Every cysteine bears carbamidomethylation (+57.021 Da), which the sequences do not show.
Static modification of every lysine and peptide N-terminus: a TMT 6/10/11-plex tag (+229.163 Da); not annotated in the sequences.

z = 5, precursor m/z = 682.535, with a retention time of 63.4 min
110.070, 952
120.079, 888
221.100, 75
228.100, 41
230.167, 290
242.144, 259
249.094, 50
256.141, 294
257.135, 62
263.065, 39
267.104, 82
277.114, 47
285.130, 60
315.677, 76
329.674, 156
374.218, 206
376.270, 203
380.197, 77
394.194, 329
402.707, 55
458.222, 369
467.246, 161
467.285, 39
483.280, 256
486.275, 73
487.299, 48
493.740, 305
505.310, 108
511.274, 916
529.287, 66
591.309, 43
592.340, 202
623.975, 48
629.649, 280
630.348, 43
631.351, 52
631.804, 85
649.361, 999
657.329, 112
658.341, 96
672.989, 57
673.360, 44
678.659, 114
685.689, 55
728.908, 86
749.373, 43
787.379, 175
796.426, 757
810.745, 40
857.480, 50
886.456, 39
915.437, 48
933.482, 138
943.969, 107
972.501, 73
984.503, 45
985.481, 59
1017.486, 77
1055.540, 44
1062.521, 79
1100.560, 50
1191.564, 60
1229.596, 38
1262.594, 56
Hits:
  SGHFEQAIKEGEDM[Oxidation]IAEEHFGSEK | 0.99
Molecular formula: C140[13C]12H233N34[15N]3O49S
Bonds covered: 20 of 23
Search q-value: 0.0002
Source protein: Spectrin beta chain, non-erythrocytic 1 (Sptbn1, Q62261)
Location: 691-714
Measured neutral mass: 3407.639 Da
Order not shown by the fragments: S1-G2, I8-K9, G11-E12
Peak labels: {"y4": 649.361, "H immonium": 110.070, "b3": 511.274, "F immonium": 120.079, "y5": 796.426, "b6++": 458.222, "b5++": 394.194, "b7++": 493.740, "b3++": 256.141, "whole tag": 230.167, "b13+++": 629.649, "a3": 483.280, "b2": 374.218, "y1": 376.270, "y3": 592.340, "b5": 787.379, "y6++": 467.246, "b4++": 329.674, "y6": 933.482, "b14+++": 678.659, "y2": 505.310, "b13++": 943.969, "b4": 658.341, "b9++": 728.908, "y9++": 631.804, "int(EH)": 267.104, "y7": 1062.521, "b14++": 1017.486, "b9+++": 486.275, "b10+++": 529.287, "int(HF-CO)": 257.135, "y8": 1191.564, "int(HF)": 285.130, "y9": 1262.594, "y4-H2O": 631.351, "int(EH-H2O)": 249.094, "b6": 915.437, "y2-H2O": 487.299, "int(FE)": 277.114, "int(KEGE)": 673.360, "b12+++": 591.309, "a4": 630.348, "b12++": 886.456, "int(DM[Oxidation])": 263.065}

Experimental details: The sample was obtained from Mus musculus. Conditions of this sample: run type: fraction series; material: striatum; mixed conditions: vehicle + L-dopa and sitagliptin + L-dopa; fraction: fraction 05. The sample was digested using trypsin. Note that the data were acquired on Orbitrap Exploris 240 with HCD fragmentation.